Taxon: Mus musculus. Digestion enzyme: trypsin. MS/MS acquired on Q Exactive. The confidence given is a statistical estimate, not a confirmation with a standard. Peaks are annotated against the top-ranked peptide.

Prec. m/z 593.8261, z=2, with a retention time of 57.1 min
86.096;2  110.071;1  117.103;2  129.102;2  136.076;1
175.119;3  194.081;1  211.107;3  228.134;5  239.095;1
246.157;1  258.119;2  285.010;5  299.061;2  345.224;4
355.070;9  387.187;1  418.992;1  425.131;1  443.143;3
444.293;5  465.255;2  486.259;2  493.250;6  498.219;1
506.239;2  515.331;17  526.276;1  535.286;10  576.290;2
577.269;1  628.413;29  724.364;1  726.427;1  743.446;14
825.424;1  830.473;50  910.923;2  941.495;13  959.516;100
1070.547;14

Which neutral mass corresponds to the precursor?
Mass (neutral) 1185.638 Da, computed as (m/z − 1.00728) × 2.

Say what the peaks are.
175.12 (y1) | 246.16 (y2) | 345.22 (y3) | 444.29 (y4) | 515.33 (y5) | 628.41 (y6) | 743.45 (y7) | 830.47 (y8) | 959.52 (y9) | 228.13 (b2) | 941.50 (b9) | 1070.55 (y10-17) | 535.29 (y10-18^2) | 211.11 (b2-17) | 387.19 (internal SDIA) | 86.10 (imm. L/I)

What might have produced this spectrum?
{"VQESDIAVVAR": "confident"}

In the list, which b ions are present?
b2 and b9.